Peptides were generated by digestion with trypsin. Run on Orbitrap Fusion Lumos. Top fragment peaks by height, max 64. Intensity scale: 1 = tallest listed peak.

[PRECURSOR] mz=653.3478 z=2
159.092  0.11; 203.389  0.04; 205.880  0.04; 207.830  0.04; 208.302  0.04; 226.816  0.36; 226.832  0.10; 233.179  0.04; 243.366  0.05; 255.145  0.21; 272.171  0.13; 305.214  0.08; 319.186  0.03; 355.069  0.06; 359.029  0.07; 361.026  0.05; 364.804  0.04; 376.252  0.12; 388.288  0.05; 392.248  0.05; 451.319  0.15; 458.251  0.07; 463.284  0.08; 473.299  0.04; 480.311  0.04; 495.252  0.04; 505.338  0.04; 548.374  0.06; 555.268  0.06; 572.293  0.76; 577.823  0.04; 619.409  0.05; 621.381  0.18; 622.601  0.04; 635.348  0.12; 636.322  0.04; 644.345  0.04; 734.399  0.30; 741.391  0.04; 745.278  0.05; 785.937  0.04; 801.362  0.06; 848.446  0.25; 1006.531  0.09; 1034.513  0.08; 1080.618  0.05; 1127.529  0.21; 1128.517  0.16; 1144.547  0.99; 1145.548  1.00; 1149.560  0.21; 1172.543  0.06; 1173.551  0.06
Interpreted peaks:
272.171	y2
458.251	y3
572.293	y4
801.362	y6
392.248	b1
734.399	b4
848.446	b5
1034.513	b6
255.145	y2-NH3
555.268	y4-NH3
1006.531	a6
644.345	parent-H2O^2
159.092	immonium W
305.214	whole tag
Leading candidate: (tmtpro)-SINDNWPR
Estimated confidence: 99%
PTMs: a TMTpro tag on the N-terminus; Molecular formula: C51[13C]7H89N15[15N]2O17; Theoretical neutral mass: 1304.6798 Da; Error: +1.0 ppm; Specificity: one end was not made by the enzyme; Residues whose order the peaks leave open: N3-D4, P7-R8